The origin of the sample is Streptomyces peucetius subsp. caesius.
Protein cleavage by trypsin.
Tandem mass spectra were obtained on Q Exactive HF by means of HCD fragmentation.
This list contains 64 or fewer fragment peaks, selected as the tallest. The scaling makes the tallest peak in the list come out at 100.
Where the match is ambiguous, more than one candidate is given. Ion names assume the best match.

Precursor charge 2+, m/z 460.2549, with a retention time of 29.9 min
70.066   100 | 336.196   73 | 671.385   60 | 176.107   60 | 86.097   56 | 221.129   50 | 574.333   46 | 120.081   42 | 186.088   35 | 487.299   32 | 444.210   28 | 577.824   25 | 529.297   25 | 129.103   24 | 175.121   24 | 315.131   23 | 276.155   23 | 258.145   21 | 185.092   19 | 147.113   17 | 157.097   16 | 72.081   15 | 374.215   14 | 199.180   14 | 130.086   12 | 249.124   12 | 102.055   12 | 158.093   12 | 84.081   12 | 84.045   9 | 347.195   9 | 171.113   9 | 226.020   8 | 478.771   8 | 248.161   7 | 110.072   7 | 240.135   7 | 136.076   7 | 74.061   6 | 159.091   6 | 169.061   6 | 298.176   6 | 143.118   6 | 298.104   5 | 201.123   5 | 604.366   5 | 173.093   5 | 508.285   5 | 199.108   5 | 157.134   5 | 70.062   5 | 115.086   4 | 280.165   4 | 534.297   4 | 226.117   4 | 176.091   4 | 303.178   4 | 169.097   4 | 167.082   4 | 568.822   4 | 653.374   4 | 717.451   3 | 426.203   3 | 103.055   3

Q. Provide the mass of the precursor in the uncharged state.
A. Subtract 1.00728 from the m/z and multiply the result by 2: 918.495 Da.

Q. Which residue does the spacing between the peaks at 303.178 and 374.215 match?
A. A difference of 71.037 is observed; it matches alanine (A), residue mass 71.037.

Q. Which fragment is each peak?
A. imm. P 70.066 | y6++ 336.196 | y6+ 671.385 | imm. L/I 86.097 | a2+ 221.129 | y5+ 574.333 | imm. F 120.081 | y4+ 487.299 | y1+ 175.121 | int. PS 185.092 | int. PS-CO 157.097 | y3+ 374.215 | b2+ 249.124 | y1-NH3+ 158.093 | imm. Q-NH3 84.045 | int. TP-CO 171.113 | imm. T 74.061 | int. PSL 298.176 | int. SL 201.123 | int. TP 199.108 | int. PSL-H2O 280.165 | y2+ 303.178 | int. PS-H2O 167.082 | y6-H2O+ 653.374

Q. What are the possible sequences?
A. FTPSLAQR 99%

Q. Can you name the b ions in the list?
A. b2.

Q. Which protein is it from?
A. 3-hydroxyacyl-CoA dehydrogenase (OGH68_18865, A0ABY6I9E0), residues 267 to 274.

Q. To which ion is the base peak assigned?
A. Assignment for m/z 70.066: imm. P, i.e. the immonium ion of proline.

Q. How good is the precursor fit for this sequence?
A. Theory gives m/z 460.2534; the error is then +3.2 ppm.